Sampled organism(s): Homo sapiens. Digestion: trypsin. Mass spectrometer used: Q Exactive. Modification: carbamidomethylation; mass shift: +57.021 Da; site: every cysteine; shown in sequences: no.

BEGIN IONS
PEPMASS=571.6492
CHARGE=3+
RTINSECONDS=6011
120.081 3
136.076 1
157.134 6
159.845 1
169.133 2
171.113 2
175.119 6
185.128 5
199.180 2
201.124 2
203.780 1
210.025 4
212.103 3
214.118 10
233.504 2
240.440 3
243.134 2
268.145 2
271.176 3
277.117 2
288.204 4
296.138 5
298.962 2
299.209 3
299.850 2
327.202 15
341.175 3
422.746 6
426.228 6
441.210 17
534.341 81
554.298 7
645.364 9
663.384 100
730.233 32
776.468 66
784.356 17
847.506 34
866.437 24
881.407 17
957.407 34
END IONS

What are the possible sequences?
LGGPTPNTGAALEFVLR
Confidence: confident

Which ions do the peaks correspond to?
120.081 immonium F, 157.134 internal-AL-CO, 171.113 b2, 175.119 y1, 185.128 internal-AL, 212.103 internal-PN, 243.134 internal-LE, 271.176 y2-NH3, 277.117 internal-EF, 288.204 y2, 441.210 internal-PNTGA, 534.341 y4, 663.384 y5, 776.468 y6, 847.506 y7, 866.437 b10

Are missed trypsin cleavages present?
None present.

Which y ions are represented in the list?
y1, y2, y4, y5, y6 and y7.